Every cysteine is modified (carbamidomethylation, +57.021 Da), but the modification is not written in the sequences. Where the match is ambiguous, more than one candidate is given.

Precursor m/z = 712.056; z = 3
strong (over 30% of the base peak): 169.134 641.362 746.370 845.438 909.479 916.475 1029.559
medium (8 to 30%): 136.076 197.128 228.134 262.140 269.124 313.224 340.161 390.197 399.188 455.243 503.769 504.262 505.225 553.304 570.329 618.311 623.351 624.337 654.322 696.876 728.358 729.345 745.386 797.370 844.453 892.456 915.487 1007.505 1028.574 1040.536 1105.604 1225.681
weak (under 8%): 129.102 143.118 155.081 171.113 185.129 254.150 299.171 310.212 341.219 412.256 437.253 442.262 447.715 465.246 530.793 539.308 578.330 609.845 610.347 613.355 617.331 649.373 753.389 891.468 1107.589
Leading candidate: LGGLTQAPGNPVLAVQIN[Deamidated]QDK
Match confidence: firm, 98%
Alternative assignments: none
Modified residues: deamidation on N18
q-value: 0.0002
Protein match: Splicing factor U2AF 65 kDa subunit (U2AF2, P26368)
Residues: 175-195
Organism: Homo sapiens
Residues whose order the peaks leave open: L1-G2, P8-N10, P11-V12, D20-K21
Fragment annotation:
y1-H2O 129.102
a2 143.118
int PG 155.081
int PV-CO 169.134
b2 171.113
int LA 185.129
int PV 197.128
b3 228.134
y2 262.140
int PGN 269.124
int AVQ 299.171
int PVL 310.212
a4 313.224
int APGN 340.161
b4 341.219
y3 390.197
int LAVQ 412.256
b5 442.262
int PGNPV 465.246
y4 505.225
b6-NH3 553.304
b6 570.329
int PGNPVL 578.330
y5 618.311
b7-H2O 623.351
b7-NH3 624.337
b7 641.362
y6-H2O 728.358
y6-NH3 729.345
y6 746.370
y7 845.438
b10-H2O 891.468
b10-NH3 892.456
b10 909.479
y8 916.475
y9 1029.559
b12 1105.604
y11 1225.681

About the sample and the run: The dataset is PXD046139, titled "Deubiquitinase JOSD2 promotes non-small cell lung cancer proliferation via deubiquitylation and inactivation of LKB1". organism=Homo sapiens. Conditions of this sample: material: cell lysate affinity pull-down. Digestion of the proteins employed trypsin. Instrument used: Q Exactive Plus. Fragmentation used: HCD.